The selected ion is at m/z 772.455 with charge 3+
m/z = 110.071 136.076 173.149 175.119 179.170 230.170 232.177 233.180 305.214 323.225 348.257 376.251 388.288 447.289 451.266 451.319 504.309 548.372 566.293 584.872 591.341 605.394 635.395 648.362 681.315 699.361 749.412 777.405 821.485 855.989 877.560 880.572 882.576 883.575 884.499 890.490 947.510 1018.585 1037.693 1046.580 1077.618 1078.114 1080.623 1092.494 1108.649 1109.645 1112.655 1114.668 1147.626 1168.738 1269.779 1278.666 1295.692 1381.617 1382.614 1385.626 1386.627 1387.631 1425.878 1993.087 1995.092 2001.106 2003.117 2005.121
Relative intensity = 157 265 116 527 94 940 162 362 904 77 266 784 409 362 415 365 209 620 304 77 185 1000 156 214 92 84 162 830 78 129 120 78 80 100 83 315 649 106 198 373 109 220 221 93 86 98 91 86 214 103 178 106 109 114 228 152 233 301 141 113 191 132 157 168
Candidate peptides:
1. (tmtpro)-AAGSGELGVTMK(tmtpro)GPK(tmtpro) (high)
Explained intensity: 54% | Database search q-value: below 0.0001 | Protein's organism: Homo sapiens | Observed mass: 2314.343 Da | Residues whose order the peaks leave open: none
Peak labels:
ion	m/z
cleaved tag	305.214
a1	348.257
b1	376.251
b2	447.289
y1	451.319
b3	504.309
y2	548.372
y5²⁺	584.872
b4	591.341
y3	605.394
y6²⁺	635.395
b5	648.362
a6	749.412
b6	777.405
b12²⁺	855.989
b13²⁺	884.499
b7	890.490
b8	947.510
a9	1018.585
y4	1037.693
b9	1046.580
b10	1147.626
y5	1168.738
y6	1269.779
b11	1278.666
y8	1425.878

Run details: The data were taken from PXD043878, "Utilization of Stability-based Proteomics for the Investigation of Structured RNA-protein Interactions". Biological source: Homo sapiens. Recorded for this sample: strain: LNCaP; material: nuclear lysate. For digestion, trypsin was used. Fragmentation: HCD; instrument: Orbitrap Exploris 480.